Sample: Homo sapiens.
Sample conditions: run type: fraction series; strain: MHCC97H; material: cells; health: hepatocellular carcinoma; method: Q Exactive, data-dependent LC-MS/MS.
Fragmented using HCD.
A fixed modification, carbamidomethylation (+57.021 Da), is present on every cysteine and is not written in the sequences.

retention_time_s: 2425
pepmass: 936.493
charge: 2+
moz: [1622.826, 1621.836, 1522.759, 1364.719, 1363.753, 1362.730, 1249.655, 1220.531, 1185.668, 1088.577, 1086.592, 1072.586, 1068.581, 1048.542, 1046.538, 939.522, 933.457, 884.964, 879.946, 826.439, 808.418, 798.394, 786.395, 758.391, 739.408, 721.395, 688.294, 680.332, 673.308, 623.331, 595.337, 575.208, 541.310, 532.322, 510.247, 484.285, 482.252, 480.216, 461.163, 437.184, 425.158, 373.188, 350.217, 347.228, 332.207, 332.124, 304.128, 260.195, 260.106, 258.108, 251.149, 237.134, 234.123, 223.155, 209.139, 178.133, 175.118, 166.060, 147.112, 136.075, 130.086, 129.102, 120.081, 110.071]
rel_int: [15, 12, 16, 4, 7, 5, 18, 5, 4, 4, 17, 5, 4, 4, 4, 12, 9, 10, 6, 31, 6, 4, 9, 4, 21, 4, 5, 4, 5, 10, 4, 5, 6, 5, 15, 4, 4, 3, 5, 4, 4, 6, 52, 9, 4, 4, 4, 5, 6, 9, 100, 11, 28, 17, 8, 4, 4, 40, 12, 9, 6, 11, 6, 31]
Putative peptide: IHVCLYFISPTGHSLK
Certainty: 99%
Not ruled out: none
Molecular formula: C87H134N22O22S | Bond coverage: 14 of 15 | Source protein: Septin-10 (SEPTIN10, Q9P0V9) | Protein positions: 172-187 | Protein's organism: Homo sapiens | Neutral mass: 1870.971 Da | Residues the ladder does not order: P10-T11
Fragment matches: 147.112 -> y1; 260.195 -> y2; 347.228 -> y3; 484.285 -> y4; 541.310 -> y5; 739.408 -> y7; 826.439 -> y8; 939.522 -> y9; 1086.592 -> y10; 1249.655 -> y11; 1362.730 -> y12; 1522.759 -> y13; 1621.836 -> y14; 879.946 -> y15++; 251.149 -> b2; 350.217 -> b3; 510.247 -> b4; 623.331 -> b5; 786.395 -> b6; 933.457 -> b7; 1046.538 -> b8; 129.102 -> y1-H2O; 130.086 -> y1-NH3; 721.395 -> y7-H2O; 808.418 -> y8-H2O; 1068.581 -> y10-H2O; 332.207 -> b3-H2O; 223.155 -> a2; 482.252 -> a4; 595.337 -> a5; 209.139 -> HV-CO internal; 237.134 -> HV internal; 260.106 -> VC internal; 373.188 -> VCL internal; 437.184 -> CLY internal; 480.216 -> PTGHS internal; 110.071 -> H immonium; 120.081 -> F immonium; 136.075 -> Y immonium; 1622.826 -> y14 isotope